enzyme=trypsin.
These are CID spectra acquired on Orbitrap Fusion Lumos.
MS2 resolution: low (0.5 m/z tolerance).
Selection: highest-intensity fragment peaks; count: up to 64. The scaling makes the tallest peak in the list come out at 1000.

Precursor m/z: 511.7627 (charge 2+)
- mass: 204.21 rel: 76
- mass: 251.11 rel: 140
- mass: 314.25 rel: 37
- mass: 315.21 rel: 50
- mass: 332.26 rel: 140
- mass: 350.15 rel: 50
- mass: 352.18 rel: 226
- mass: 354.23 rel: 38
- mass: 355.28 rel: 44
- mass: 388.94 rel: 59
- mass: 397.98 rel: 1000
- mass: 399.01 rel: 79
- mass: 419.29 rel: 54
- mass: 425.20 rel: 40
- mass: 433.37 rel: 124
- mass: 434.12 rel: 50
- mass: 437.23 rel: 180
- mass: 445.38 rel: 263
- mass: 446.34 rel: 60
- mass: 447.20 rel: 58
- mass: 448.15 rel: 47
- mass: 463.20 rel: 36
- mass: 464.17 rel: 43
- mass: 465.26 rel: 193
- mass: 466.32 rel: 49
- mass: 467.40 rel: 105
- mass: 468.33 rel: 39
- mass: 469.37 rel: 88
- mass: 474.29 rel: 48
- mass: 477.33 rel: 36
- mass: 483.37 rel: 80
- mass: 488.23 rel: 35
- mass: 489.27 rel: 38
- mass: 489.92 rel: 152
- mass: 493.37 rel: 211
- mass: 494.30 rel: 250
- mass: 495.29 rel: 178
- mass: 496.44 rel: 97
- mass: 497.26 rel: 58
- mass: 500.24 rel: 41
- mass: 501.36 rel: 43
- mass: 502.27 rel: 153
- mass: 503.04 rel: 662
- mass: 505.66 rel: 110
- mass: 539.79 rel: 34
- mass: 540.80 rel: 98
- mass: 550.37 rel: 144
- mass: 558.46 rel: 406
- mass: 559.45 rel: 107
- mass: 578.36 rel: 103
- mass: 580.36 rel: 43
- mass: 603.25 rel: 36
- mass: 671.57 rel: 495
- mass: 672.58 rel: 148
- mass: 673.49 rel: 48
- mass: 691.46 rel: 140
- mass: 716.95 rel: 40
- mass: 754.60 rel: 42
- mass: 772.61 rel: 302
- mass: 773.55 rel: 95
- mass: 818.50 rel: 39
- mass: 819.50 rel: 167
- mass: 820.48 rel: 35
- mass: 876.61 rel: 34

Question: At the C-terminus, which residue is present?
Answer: Lysine, i.e. K.

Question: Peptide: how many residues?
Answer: Its length is 9 residues.

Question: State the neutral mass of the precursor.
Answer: Computed: 1021.511 Da. Method: (m/z − 1.00728) × 2.

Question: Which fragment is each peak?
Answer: 445.38 y4, 558.46 y5, 350.15 b3, 465.26 b4, 578.36 b5, 876.61 b8, 314.25 y3-17, 332.26 b3-18, 550.37 a5, 503.04 precursor-18^2, 446.34 y4 iso1, 466.32 b4 iso1, 559.45 y5 iso1

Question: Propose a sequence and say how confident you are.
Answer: M(+15.99)TTDINALK (fairly high, 95%)

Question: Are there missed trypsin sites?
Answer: No missed sites.

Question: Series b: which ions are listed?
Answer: b3, b4, b5 and b8.

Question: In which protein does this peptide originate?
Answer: TBC1 domain family member 30 (Tbc1d30, Q69ZT9), residues 471 to 479.

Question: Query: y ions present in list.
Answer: y4 and y5.